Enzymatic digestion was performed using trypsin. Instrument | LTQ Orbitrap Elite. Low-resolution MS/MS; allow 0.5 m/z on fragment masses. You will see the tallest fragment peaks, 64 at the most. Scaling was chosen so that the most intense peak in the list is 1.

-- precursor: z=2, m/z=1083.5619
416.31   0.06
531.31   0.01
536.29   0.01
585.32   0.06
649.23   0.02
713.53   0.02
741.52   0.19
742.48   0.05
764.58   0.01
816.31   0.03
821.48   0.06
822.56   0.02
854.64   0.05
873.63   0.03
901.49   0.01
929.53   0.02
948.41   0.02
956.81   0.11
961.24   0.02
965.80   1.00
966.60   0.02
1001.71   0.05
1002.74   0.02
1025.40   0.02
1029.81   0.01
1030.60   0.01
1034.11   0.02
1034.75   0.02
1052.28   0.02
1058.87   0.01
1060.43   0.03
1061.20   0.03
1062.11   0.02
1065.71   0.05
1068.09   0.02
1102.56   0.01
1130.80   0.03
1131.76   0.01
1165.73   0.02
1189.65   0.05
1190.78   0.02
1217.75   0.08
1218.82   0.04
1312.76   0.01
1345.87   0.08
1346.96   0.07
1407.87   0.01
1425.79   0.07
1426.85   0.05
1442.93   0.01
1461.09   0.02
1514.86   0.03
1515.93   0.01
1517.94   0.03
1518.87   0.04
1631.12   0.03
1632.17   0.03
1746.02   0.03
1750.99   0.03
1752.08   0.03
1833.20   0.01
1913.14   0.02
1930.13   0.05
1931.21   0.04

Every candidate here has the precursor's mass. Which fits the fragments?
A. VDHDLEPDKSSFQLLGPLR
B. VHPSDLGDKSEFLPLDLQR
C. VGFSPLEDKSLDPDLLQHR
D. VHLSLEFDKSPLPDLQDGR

Pick B, VHPSDLGDKSEFLPLDLQR. The b and y ion matches total 2 for A, 26 for B, 2 for C and 3 for D.

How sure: 0.99
Explained peaks: 416.31: y3; 741.52: y6; 854.64: y7; 1001.71: y8; 1130.80: y9; 1217.75: y10; 1345.87: y11; 1517.94: y13; 1631.12: y14; 1746.02: y15; 873.63: y15^2; 1930.13: y17; 965.80: y17^2; 1034.11: y18^2; 821.48: b8; 1165.73: b11; 1312.76: b12; 1425.79: b13; 713.53: b13^2; 1750.99: b16; 956.81: y17-18^2; 742.48: y6 isotope; 822.56: b8 isotope; 1002.74: y8 isotope; 1131.76: y9 isotope; 1218.82: y10 isotope; 1346.96: y11 isotope; 1426.85: b13 isotope; 1518.87: y13 isotope; 1632.17: y14 isotope; 1752.08: b16 isotope; 1931.21: y17 isotope